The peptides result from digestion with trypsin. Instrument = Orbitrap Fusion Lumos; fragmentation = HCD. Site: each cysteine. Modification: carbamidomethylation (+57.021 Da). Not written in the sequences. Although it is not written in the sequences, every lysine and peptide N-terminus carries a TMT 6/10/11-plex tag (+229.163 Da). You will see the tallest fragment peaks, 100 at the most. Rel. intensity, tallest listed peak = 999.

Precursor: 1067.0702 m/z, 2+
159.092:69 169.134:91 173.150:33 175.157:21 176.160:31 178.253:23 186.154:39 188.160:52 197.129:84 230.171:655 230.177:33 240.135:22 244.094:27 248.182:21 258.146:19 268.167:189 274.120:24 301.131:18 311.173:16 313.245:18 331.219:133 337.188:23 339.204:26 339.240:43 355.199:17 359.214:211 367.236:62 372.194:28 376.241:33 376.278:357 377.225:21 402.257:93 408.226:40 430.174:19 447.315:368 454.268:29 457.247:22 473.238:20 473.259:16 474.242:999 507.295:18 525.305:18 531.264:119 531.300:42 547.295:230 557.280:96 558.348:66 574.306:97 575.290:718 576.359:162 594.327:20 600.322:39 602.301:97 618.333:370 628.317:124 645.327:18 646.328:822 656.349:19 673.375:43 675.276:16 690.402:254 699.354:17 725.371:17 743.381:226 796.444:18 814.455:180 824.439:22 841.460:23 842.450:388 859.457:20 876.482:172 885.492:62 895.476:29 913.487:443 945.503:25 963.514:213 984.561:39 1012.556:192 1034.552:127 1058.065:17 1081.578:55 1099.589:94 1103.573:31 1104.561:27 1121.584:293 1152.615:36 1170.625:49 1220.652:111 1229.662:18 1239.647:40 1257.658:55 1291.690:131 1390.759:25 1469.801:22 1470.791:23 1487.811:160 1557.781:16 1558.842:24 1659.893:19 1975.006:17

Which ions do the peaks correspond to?
376.278 is y1 +K, 447.315 is y2 +A, 576.359 is y3 +E, 690.402 is y4 +N, 876.482 is y5 +W, 963.514 is y6 +S, 1034.552 is y7 +A, 1121.584 is y8 +S, 1220.652 is y9 +V, 1291.690 is y10 +A, 1390.759 is y11 +V, 1487.811 is y12 +P, 1558.842 is y13 +A, 1659.893 is y14 +T, 359.214 is b1 +Q[+0.9840], 474.242 is b2 +D, 575.290 is b3 +T, 646.328 is b4 +A, 743.381 is b5 +P, 842.450 is b6 +V, 913.487 is b7 +A, 1012.556 is b8 +V, 1099.589 is b9 +S, 1170.625 is b10 +A, 1257.658 is b11 +S, 1557.781 is b13 +WN, 558.348 is y3-H2O, 673.375 is y4-NH3, 859.457 is y5-NH3, 945.503 is y6-H2O, 1103.573 is y8-H2O, 1104.561 is y8-NH3, 1469.801 is y12-H2O, 1470.791 is y12-NH3, 557.280 is b3-H2O, 628.317 is b4-H2O, 725.371 is b5-H2O, 824.439 is b6-H2O, 895.476 is b7-H2O, 1081.578 is b9-H2O, 1152.615 is b10-H2O, 1239.647 is b11-H2O, 331.219 is a1, 547.295 is a3, 618.333 is a4, 814.455 is a6, 885.492 is a7, 984.561 is a8, 1229.662 is a11, 1058.065 is prec-H2O++, 169.134 is PV-CO internal, 197.129 is PV internal, 240.135 is AVS-H2O internal, 244.094 is NE internal, 258.146 is AVS internal, 268.167 is APV internal, 274.120 is SW internal, 301.131 is WN internal, 339.204 is APVA internal, 367.236 is PVAV internal, 430.174 is WNE internal, 454.268 is PVAVS internal, 525.305 is PVAVSA internal, 159.092 is imm(W), 230.171 is intact tag

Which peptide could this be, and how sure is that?
Q[+0.9840]DTAPVAVSASWNEAK, 99%

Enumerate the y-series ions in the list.
y1, y2, y3, y4, y5, y6, y7, y8, y9, y10, y11, y12, y13 and y14.